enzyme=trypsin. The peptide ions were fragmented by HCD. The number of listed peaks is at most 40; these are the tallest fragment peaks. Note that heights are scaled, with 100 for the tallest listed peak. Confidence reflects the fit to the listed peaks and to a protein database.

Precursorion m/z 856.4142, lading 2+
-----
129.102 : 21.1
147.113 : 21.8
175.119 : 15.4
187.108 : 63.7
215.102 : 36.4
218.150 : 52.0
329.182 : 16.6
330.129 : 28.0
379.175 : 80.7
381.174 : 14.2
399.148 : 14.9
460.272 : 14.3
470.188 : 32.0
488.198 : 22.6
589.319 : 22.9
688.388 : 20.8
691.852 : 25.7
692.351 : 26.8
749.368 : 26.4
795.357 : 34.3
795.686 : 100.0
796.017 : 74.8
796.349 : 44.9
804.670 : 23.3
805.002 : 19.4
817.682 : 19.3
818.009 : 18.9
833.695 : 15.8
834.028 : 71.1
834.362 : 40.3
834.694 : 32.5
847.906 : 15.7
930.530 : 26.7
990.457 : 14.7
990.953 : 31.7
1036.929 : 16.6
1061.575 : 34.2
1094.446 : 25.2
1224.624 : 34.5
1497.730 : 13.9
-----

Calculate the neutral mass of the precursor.
Result 1710.814 Da; calc: (m/z − 1.00728) × 2.

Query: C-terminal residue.
K, that is, lysine.

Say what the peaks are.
{"147.113": "y1", "218.150": "y2", "460.272": "y4", "589.319": "y5", "688.388": "y6", "930.530": "y8", "1061.575": "y9", "1224.624": "y10", "691.852": "y12^2+", "1497.730": "y13", "749.368": "y13^2+", "215.102": "b2", "330.129": "b3", "488.198": "b5", "129.102": "y1-H2O", "329.182": "y3-H2O", "399.148": "b4-H2O", "470.188": "b5-H2O", "187.108": "a2", "847.906": "p-NH3^2+", "692.351": "y12^2+ M+1"}

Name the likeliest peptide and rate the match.
DVDSAYMNKVELQ(+0.98)AK
How sure: 0.99

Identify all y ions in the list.
y1, y2, y4, y5, y6, y8, y9, y10, y12 and y13.

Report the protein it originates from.
Keratin, type II cytoskeletal 3 (KRT3, P12035), residues 310 to 324.

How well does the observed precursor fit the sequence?
The error is +0.2 ppm relative to the theoretical m/z of 856.4140.

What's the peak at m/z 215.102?
The peak at m/z 215.102 is b2: the first 2 residues (DV), charge 1+.